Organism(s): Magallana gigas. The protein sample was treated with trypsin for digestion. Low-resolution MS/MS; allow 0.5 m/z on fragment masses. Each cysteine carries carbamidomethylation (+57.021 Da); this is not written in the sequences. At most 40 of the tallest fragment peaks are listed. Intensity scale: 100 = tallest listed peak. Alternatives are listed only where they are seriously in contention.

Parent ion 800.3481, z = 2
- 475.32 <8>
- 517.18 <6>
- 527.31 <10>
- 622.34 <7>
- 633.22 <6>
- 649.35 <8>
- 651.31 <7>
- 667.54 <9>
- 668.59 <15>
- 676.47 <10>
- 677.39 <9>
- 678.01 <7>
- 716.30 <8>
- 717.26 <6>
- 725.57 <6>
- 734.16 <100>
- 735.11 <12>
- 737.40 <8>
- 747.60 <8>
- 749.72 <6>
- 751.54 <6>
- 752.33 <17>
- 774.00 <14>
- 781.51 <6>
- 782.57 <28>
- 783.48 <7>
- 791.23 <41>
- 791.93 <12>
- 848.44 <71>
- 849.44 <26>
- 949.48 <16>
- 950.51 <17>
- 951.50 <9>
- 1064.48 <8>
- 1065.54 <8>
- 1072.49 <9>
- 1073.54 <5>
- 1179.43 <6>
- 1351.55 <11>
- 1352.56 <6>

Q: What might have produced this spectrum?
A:
* TFGDDDTPEFQTAR (99%)

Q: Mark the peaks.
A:
- 475.32: y4
- 622.34: y5
- 751.54: y6
- 848.44: y7
- 949.48: y8
- 1064.48: y9
- 1179.43: y10
- 1351.55: y12
- 676.47: y12^2
- 651.31: b6
- 752.33: b7
- 667.54: y12-18^2
- 633.22: b6-18
- 791.23: prec-18^2
- 849.44: y7+i
- 1352.56: y12+i

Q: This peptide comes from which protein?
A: 1-phosphatidylinositol 4-kinase (CGI_10012522, K1QWM1), residues 1966 to 1979; it is shared, with other genes numbering 2.

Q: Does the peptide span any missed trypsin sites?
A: None present.

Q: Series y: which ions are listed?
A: y4, y5, y6, y7, y8, y9, y10 and y12.